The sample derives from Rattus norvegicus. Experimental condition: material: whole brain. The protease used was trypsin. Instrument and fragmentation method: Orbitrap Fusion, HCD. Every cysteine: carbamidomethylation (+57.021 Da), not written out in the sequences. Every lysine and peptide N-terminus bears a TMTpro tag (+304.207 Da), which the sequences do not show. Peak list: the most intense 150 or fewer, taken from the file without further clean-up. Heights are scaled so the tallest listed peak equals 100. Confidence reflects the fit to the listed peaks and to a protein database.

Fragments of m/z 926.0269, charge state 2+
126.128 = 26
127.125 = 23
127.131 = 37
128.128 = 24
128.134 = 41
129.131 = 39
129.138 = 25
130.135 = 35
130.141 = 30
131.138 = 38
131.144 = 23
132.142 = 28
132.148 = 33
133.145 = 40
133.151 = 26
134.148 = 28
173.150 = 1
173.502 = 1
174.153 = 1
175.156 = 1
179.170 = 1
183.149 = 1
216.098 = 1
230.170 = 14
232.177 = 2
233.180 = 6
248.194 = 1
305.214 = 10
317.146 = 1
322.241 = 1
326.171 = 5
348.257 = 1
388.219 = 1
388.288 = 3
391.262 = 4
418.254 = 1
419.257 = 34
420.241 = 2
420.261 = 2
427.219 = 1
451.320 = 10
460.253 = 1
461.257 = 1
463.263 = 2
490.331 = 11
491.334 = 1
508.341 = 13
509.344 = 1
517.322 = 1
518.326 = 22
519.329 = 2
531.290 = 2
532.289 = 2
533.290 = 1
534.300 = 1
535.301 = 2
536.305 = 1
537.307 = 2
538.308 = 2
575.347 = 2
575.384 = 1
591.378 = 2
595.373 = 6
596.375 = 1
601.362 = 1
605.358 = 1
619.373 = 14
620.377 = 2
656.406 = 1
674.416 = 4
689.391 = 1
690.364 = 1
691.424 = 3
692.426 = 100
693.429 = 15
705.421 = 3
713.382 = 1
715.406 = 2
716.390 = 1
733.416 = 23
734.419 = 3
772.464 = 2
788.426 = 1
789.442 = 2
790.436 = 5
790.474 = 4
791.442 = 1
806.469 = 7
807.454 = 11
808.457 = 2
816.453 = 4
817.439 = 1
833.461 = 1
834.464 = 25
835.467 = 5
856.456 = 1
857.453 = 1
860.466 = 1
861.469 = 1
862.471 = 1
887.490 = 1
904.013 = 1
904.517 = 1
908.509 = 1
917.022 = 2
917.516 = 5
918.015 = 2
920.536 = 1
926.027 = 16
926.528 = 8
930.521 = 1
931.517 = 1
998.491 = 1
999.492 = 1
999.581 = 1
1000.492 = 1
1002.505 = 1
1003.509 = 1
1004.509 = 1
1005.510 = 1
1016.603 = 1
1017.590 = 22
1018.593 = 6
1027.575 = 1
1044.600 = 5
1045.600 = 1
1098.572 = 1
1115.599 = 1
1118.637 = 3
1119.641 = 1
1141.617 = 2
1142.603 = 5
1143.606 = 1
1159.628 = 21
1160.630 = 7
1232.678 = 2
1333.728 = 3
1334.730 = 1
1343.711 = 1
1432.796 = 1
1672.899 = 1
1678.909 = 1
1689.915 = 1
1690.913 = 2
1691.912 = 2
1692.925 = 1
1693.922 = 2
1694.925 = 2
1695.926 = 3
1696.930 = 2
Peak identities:
126.128	reporter ion
127.125	reporter ion
127.131	reporter ion
128.128	reporter ion
128.134	reporter ion
129.131	reporter ion
129.138	reporter ion
130.135	reporter ion
130.141	reporter ion
131.138	reporter ion
131.144	reporter ion
132.142	reporter ion
132.148	reporter ion
133.145	reporter ion
133.151	reporter ion
134.148	reporter ion
216.098	internal TN
305.214	intact tag
317.146	internal TNT
326.171	internal PID
391.262	a1
419.257	b1
420.261	b1 M+1
427.219	internal TPID
451.320	y1
490.331	a2
491.334	a2 M+1
508.341	y2
509.344	y2 M+1
518.326	b2
519.329	b2 M+1
591.378	a3
595.373	y3
596.375	y3 M+1
601.362	b3-H2O
619.373	b3
620.377	b3 M+1
674.416	y4-H2O
692.426	y4
693.429	y4 M+1
705.421	a4
715.406	b4-H2O
716.390	b4-NH3
733.416	b4
734.419	b4 M+1
789.442	y5-H2O
806.469	a5
807.454	y5
808.457	y5 M+1
816.453	b5-H2O
817.439	b5-NH3
834.464	b5
835.467	b5 M+1
917.022	precursor-H2O^2
917.516	precursor-NH3^2
918.015	precursor-NH3^2 M+1
920.536	y6
926.027	precursor^2
926.528	precursor^2 M+1
931.517	b6
999.581	y7-H2O
1016.603	a7
1017.590	y7
1018.593	y7 M+1
1027.575	b7-NH3
1044.600	b7
1045.600	b7 M+1
1118.637	y8
1119.641	y8 M+1
1141.617	b8-H2O
1142.603	b8-NH3
1143.606	b8-NH3 M+1
1159.628	b8
1160.630	b8 M+1
1232.678	y9
1333.728	y10
1334.730	y10 M+1
1343.711	b10
1432.796	y11
Best candidate: NVTNTPIDPSGK
Probability: 99%
Modifications: only the fixed ones | Chemical formula: C68[13C]14H137N17[15N]4O26 | Matched intensity: 90% | Neutral mass: 1850.039 Da